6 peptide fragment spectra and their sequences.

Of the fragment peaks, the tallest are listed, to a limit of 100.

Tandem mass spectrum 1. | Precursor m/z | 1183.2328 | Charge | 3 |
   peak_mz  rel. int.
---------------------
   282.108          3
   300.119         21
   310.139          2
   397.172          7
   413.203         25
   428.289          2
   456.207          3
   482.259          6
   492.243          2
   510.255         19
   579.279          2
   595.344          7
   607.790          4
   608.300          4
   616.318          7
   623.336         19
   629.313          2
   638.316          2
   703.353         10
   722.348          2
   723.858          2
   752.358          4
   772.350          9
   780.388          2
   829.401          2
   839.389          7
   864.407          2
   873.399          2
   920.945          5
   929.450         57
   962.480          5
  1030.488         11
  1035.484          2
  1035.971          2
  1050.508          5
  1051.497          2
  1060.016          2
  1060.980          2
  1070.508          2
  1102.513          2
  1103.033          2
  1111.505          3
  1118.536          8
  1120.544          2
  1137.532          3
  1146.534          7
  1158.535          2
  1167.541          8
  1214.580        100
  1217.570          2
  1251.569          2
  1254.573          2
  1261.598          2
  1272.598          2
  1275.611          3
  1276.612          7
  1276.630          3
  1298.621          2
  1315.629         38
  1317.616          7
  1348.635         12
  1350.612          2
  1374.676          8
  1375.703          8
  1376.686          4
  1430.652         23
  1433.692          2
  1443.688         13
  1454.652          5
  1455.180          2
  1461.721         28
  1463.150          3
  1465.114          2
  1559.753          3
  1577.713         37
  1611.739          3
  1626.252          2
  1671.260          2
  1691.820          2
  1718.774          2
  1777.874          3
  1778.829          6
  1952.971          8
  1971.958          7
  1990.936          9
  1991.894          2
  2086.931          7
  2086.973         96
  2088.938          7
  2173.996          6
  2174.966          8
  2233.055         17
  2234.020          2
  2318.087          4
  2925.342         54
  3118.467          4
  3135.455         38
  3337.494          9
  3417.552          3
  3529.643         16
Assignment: IPSDPLPESTTHVSPPDSIFDTPSTPESPASWR
Certainty: 99%
Mods: none; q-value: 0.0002
Peak assignments: [(282.108, "internal PSD-18"), (300.119, "internal PSD"), (310.139, "internal PPD"), (397.172, "internal PSDP"), (413.203, "b4"), (482.259, "a5"), (492.243, "b5-18"), (510.255, "b5"), (595.344, "a6"), (607.790, "y11^2"), (616.318, "y5"), (623.336, "b6"), (629.313, "b12-18^2"), (638.316, "b12^2"), (703.353, "y6"), (722.348, "b14-18^2"), (929.450, "y8"), (1030.488, "y9"), (1035.484, "y19-17^2"), (1050.508, "b20-18^2"), (1120.544, "b11-18"), (1158.535, "b22-18^2"), (1167.541, "b22^2"), (1214.580, "y11"), (1275.611, "b12"), (1298.621, "y12-17"), (1315.629, "y12"), (1374.676, "b13"), (1430.652, "y13"), (1443.688, "b14-18"), (1454.652, "y27-17^2"), (1461.721, "b14"), (1559.753, "y29-17^2"), (1577.713, "y14"), (1952.971, "b19-18"), (2086.973, "y19"), (2173.996, "y20"), (2233.055, "b21"), (2925.342, "y27"), (3118.467, "y29-17"), (3135.455, "y29"), (3337.494, "y31"), (3417.552, "y32-17")]

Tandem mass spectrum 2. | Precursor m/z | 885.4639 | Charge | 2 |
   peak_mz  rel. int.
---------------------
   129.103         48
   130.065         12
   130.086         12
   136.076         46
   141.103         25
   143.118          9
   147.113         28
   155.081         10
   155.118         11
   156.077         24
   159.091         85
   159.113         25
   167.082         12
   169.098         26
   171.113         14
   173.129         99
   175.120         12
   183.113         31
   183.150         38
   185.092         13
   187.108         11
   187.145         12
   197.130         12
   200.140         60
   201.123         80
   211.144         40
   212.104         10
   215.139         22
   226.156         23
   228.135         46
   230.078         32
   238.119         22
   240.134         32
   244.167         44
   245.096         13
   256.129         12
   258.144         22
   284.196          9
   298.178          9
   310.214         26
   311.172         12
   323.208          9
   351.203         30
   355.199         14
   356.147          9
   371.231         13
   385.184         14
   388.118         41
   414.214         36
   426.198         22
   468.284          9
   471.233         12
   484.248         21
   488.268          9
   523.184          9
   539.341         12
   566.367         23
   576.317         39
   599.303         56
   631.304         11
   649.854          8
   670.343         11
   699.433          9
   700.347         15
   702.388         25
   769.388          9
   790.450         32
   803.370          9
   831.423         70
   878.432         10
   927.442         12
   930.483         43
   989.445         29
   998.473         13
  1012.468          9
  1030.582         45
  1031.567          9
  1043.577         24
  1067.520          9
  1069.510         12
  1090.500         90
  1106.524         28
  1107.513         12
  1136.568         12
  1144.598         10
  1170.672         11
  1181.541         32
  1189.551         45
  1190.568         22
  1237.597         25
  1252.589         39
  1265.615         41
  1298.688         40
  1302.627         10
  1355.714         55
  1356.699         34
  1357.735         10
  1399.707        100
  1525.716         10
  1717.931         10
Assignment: IGLSPIVTWDEAHFGK
Certainty: 99%
Mods: none; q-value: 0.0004
Peak assignments: [(129.103, "y1-18"), (130.086, "y1-17"), (143.118, "a2"), (147.113, "y1"), (159.091, "immonium W"), (171.113, "b2"), (187.108, "y2-17"), (240.134, "internal GLS-18"), (258.144, "internal GLS"), (284.196, "b3"), (298.178, "internal LSP"), (310.214, "internal PIV"), (351.203, "y3"), (355.199, "internal GLSP"), (371.231, "b4"), (468.284, "b5"), (471.233, "y4-17"), (488.268, "y4"), (670.343, "y6-18"), (700.347, "y12^2"), (803.370, "y7"), (989.445, "y8"), (1090.500, "y9"), (1189.551, "y10"), (1399.707, "y12")]

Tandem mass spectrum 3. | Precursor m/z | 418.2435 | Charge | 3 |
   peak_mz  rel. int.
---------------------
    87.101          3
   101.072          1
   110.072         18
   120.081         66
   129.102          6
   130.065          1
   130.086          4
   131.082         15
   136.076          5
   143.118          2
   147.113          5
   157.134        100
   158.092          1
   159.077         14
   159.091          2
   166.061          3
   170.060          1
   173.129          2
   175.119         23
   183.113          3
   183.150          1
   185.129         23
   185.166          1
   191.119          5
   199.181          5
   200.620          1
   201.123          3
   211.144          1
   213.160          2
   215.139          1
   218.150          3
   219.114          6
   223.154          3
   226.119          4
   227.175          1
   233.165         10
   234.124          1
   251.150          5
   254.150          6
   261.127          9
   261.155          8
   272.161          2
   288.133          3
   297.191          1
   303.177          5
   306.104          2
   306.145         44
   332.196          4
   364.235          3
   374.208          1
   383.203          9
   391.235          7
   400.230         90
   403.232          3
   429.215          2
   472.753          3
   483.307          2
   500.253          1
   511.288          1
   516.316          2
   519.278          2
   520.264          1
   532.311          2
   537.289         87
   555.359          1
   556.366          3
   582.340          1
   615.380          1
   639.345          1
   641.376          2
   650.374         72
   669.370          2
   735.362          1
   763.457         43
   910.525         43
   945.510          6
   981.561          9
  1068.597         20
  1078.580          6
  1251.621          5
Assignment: ALSAFLLHPQR
Certainty: 99%
Mods: none; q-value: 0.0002
Peak assignments: [(101.072, "immonium Q"), (110.072, "immonium H"), (120.081, "immonium F"), (131.082, "internal SA-28"), (157.134, "a2"), (158.092, "y1-17"), (159.077, "internal SA"), (173.129, "internal LS-28"), (175.119, "y1"), (183.113, "internal LS-18"), (185.129, "b2"), (191.119, "internal AF-28"), (199.181, "internal LL-28"), (200.620, "y3^2"), (201.123, "internal LS"), (219.114, "internal AF"), (223.154, "internal LH-28"), (226.119, "internal PQ"), (227.175, "internal LL"), (251.150, "internal LH"), (254.150, "b3-18"), (272.161, "b3"), (288.133, "internal SAF-18"), (303.177, "y2"), (306.145, "internal SAF"), (332.196, "internal AFL"), (364.235, "internal LLH"), (383.203, "y3-17"), (400.230, "y3"), (519.278, "y4-18"), (520.264, "y4-17"), (537.289, "y4"), (582.340, "y10-18^2"), (650.374, "y5"), (763.457, "y6"), (910.525, "y7"), (981.561, "y8"), (1068.597, "y9")]

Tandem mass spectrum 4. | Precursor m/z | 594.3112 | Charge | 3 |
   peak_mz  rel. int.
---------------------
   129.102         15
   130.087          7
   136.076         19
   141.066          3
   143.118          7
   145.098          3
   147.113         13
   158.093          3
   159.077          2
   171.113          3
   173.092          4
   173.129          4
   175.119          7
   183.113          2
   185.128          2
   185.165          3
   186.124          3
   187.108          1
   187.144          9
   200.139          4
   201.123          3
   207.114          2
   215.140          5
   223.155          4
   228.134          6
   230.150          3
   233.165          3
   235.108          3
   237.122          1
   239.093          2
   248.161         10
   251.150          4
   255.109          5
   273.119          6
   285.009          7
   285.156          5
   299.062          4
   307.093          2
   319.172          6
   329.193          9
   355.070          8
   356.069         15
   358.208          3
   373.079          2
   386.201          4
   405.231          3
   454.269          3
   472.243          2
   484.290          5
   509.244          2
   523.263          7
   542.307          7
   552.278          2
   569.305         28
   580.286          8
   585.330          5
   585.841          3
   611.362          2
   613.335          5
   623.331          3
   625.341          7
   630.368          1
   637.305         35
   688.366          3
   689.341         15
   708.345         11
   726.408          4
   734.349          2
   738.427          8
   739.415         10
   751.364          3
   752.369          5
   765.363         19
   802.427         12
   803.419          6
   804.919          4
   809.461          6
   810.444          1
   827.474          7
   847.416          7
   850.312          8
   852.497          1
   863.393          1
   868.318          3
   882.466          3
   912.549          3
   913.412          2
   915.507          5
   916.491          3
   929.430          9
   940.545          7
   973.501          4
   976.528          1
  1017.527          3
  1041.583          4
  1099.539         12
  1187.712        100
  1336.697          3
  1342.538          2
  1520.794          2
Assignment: RLDEAQSELGIPPAER
Certainty: 90%
Mods: none; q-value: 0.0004
Peak assignments: [(158.093, "y1-17"), (175.119, "y1"), (285.156, "y5^2"), (552.278, "y5-17"), (569.305, "y5"), (739.415, "y7"), (852.497, "y8"), (929.430, "b8"), (1099.539, "b10")]

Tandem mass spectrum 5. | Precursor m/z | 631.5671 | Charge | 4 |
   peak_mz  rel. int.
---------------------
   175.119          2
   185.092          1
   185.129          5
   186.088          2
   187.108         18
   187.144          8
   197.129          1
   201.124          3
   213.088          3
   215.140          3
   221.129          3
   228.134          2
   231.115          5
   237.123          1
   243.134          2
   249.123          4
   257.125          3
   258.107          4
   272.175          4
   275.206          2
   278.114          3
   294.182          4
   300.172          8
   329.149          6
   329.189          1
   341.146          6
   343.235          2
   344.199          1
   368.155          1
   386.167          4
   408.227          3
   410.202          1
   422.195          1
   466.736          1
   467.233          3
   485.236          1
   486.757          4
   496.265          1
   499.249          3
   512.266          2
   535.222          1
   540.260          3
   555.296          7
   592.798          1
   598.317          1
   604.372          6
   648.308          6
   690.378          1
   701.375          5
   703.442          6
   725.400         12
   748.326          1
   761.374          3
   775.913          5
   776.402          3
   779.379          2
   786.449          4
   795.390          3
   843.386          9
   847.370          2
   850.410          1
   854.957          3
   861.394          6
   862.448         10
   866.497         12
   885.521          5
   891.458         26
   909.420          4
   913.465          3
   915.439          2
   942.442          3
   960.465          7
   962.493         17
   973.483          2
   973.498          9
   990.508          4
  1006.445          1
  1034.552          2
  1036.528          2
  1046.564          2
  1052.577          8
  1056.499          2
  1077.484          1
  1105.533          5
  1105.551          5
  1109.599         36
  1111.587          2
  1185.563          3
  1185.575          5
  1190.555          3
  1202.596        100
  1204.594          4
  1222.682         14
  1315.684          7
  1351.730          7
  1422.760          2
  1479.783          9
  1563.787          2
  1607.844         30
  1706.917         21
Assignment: LAAM(+15.99)HYGTVFTIPDQHGIFNFK
Certainty: 99%
Mods: oxidation on M4; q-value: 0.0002
Peak assignments: [(185.129, "b2"), (294.182, "y2"), (341.146, "internal PDQ"), (408.227, "y3"), (422.195, "b8-18^2"), (512.266, "a5"), (540.260, "b5"), (555.296, "y4"), (592.798, "y10-18^2"), (648.308, "internal PDQHGI"), (725.400, "y6"), (843.386, "b8-18"), (861.394, "b8"), (862.448, "y7"), (942.442, "b9-18"), (960.465, "b9"), (973.483, "y8-17"), (990.508, "y8"), (1105.551, "y9"), (1185.563, "y10-17"), (1190.555, "b11-18"), (1202.596, "y10"), (1315.684, "y11"), (1563.787, "y13")]

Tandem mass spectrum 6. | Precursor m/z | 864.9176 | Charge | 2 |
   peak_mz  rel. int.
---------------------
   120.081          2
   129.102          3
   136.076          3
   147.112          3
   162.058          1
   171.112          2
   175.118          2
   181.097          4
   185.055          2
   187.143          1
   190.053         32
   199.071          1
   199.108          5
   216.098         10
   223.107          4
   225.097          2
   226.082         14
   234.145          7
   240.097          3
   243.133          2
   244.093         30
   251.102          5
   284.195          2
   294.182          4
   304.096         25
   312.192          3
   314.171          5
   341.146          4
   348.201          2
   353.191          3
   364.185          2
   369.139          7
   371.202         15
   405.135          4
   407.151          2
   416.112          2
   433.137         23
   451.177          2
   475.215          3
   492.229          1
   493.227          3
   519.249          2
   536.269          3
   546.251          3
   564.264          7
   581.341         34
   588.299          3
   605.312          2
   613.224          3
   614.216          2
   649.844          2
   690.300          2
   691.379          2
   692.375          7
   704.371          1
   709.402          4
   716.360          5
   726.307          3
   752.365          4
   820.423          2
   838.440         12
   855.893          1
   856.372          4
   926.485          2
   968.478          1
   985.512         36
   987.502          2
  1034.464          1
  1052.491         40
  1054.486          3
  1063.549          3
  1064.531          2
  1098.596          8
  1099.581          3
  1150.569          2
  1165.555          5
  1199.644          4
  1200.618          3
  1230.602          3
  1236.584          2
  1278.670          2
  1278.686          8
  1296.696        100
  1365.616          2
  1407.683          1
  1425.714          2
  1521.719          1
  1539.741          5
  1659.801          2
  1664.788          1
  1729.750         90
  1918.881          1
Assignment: (+42.01)-M(+15.99)NEPTIFEQPIHSK
Certainty: 99%
Mods: acetylation on the N-terminus and oxidation on M1; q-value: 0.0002
Peak assignments: [(120.081, "immonium F"), (129.102, "y1-18"), (147.112, "y1"), (162.058, "a1"), (171.112, "internal PT-28"), (181.097, "internal PT-18"), (190.053, "b1"), (199.108, "internal PT"), (216.098, "internal NE-28"), (225.097, "internal HS"), (226.082, "internal NE-18"), (234.145, "y2"), (240.097, "b2-64"), (244.093, "internal NE"), (294.182, "internal PTI-18"), (304.096, "b2"), (312.192, "internal PTI"), (341.146, "internal NEP"), (348.201, "internal PIH"), (353.191, "y3-18"), (369.139, "b3-64"), (371.202, "y3"), (416.112, "b3-17"), (433.137, "b3"), (581.341, "y5"), (588.299, "internal PTIFE"), (613.224, "b5-18"), (614.216, "b5-17"), (692.375, "y6-17"), (704.371, "y12-18^2"), (709.402, "y6"), (716.360, "internal PTIFEQ"), (726.307, "b6-18"), (820.423, "y7-18"), (838.440, "y7"), (968.478, "y8-17"), (985.512, "y8"), (1098.596, "y9"), (1199.644, "y10"), (1278.686, "y11-18"), (1296.696, "y11")]

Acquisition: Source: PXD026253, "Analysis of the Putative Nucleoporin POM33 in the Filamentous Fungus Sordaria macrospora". Origin (species): Sordaria macrospora. Digest: trypsin. The measurements were made on Q Exactive HF. Where isotope peaks gave a fragment's charge, it was converted to its singly charged m/z.